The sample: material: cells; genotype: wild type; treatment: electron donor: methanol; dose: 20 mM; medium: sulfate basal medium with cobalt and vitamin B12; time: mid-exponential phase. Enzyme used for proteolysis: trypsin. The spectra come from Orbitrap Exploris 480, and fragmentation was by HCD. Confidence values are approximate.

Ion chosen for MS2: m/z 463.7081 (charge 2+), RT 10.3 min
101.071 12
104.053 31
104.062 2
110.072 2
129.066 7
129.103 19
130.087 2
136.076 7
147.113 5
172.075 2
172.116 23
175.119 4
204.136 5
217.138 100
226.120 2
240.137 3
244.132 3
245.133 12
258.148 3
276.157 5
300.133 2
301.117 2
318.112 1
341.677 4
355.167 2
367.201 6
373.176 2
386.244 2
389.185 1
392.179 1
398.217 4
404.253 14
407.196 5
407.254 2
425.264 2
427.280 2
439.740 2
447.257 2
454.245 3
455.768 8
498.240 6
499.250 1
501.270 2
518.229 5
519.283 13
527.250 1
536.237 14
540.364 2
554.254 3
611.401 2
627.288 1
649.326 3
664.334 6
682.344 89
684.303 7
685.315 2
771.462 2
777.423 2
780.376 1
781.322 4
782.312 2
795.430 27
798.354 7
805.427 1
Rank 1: GANGEMYGK
Certainty: 99%
PTMs: none
Molecular formula: C38H59N11O14S
Matched intensity: 23%
Neutral mass: 925.402 Da
Order not shown by the fragments: G1-A2
Explained peaks: y1 147.11, y2 204.14, y3 367.20, y4 498.24, y5 627.29, y6 684.30, y7 798.35, b2 129.07, b4 300.13, y1-H2O 129.10, y1-NH3 130.09, y7-NH3 781.32, a2 101.07, Imm-M 104.05, Imm-Y 136.08